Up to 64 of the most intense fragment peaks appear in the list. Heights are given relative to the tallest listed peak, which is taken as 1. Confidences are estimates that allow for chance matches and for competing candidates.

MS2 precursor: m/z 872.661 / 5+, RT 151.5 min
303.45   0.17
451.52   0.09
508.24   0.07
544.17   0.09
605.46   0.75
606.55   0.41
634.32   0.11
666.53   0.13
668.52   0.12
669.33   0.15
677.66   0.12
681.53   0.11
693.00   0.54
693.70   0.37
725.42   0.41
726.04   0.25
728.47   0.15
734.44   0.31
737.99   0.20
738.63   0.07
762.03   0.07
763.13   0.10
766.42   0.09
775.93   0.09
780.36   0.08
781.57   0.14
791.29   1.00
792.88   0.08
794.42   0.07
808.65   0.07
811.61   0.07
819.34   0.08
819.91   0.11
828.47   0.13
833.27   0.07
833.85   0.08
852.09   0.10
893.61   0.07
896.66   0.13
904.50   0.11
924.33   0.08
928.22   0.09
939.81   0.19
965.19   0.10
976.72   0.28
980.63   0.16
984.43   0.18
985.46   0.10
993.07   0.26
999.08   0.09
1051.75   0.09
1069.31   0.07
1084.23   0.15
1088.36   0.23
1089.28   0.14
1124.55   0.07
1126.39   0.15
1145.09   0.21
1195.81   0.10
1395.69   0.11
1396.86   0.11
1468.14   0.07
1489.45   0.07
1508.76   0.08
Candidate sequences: {"[TMTpro]-FC[Carbamidomethyl]SGDLGPESILPDTQLLDPMLAEAPTTPLAQAPGK[TMTpro]": "90%"}
Modified residues: a TMTpro tag on the N-terminus, carbamidomethylation on C2 and a TMTpro tag on K36
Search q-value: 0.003
Taxon: Mus musculus
Neutral mass: 4358.269 Da
Fragment ions: y1 (451.52); y2 (508.24); y3 (605.46); y3 2+ (303.45); y11 2+ (693.00); y13 2+ (792.88); y14 2+ (828.47); y17 2+ (999.08); b6 (984.43); b11 2+ (734.44); b12 2+ (791.29); b18 2+ (1124.55); y12 2+ or a4 (728.47); b6 isotope (985.46)

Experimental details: Sample origin: Mus musculus. Proteomics part of a multi-omics study of retinal aging across nine genetically diverse mouse strains (C57BL/6J, 129S1/SvImJ, NZO/HlLtJ, WSB/EiJ, CAST/EiJ, PWK/PhJ, NOD/ShiLtJ, A/J, BALB/cJ) at 4, 12 and 18+ months in both sexes. Retinal samples were randomized into TMTpro 16-plex multiplexes with a pooled carrier channel, so each run mixes strains and ages. Half retinas extracted in methanol:acetonitrile:water, protein pellets resolubilized, reduced, alkylated, trypsin digested, C18 cleaned, TMTpro 16-plex labelled with pooled carrier; nanoLC 180 min on Orbitrap Eclipse with FAIMS, SPS MS3 real-time search, positive mode. Conditions of this sample: material: retina; mixed conditions: nine mouse strains at 4, 12 and 18 months, both sexes, plus pooled carrier channel. Proteolysis: trypsin. MS2 spectra: CID, acquired on Orbitrap Eclipse. Low-resolution MS/MS; allow 0.5 m/z on fragment masses.